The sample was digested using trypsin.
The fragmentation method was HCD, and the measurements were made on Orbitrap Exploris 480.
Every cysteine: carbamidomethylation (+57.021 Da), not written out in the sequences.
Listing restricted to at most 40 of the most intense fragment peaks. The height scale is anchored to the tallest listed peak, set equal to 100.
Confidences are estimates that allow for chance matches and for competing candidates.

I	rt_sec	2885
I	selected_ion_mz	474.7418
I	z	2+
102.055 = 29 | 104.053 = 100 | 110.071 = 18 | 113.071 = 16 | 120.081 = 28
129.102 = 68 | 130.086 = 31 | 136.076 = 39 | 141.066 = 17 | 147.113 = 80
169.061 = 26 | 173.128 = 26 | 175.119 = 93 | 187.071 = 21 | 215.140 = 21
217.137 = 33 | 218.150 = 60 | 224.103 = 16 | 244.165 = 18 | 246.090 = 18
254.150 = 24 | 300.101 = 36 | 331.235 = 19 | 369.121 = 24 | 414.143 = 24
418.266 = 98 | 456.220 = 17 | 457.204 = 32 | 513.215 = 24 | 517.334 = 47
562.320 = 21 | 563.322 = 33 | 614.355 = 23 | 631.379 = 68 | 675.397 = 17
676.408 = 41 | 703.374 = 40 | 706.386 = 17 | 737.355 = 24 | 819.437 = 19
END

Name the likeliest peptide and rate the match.
- EGMNVSLAK, fairly confident, 90%

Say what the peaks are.
a1 102.055
imm M 104.053
y1-H2O 129.102
y1-NH3 130.086
y1 147.113
b2-H2O 169.061
b2 187.071
y2 218.150
int(MN) 246.090
b3-H2O 300.101
y3 331.235
b4-H2O 414.143
y4 418.266
b5-H2O 513.215
y5 517.334
y6-NH3 614.355
y6 631.379
y8 819.437

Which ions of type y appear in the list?
y1, y2, y3, y4, y5, y6 and y8.